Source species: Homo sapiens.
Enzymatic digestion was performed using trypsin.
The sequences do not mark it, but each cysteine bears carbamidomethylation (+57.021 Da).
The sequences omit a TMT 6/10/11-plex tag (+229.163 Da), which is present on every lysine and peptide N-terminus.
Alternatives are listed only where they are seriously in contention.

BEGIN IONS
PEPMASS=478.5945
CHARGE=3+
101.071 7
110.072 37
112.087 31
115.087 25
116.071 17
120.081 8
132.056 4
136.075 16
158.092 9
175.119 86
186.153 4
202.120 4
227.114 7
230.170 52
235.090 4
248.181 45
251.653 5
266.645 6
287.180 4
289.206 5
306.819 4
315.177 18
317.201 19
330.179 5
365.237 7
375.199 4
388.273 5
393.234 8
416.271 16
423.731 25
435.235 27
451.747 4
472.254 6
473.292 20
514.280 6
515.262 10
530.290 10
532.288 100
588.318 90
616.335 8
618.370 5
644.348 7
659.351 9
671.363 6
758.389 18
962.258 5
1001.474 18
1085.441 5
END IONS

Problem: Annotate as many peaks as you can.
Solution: 175.119 is y1 +R, 435.235 is y3 +PY, 532.288 is y4 +P, 266.645 is y4 2+, 423.731 is y7 2+ +ASR, 317.201 is b1 +S, 416.271 is b2 +V, 473.292 is b3 +G, 588.318 is b4 +D, 659.351 is b5 +A, 451.747 is b7 2+ +SR, 158.092 is y1-NH3, 514.280 is y4-H2O, 515.262 is y4-NH3, 671.363 is y5-NH3, 758.389 is y6-NH3, 1001.474 is y9-NH3, 289.206 is a1, 388.273 is a2, 315.177 is internal-ASR, 112.087 is imm(R-NH3), 136.075 is imm(Y), 230.170 is cleaved tag

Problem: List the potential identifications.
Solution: SVGDASRPPYR
Confidence: high

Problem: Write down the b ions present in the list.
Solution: b1, b2, b3, b4, b5 and b7.

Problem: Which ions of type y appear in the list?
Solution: y1, y3, y4 and y7.

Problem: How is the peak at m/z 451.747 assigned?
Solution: The m/z 451.747 peak is b7 2+, meaning the first 7 residues (SVGDASR), charge 2+.

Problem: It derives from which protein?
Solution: Breakpoint cluster region protein (BCR, P11274), residues 222 to 232.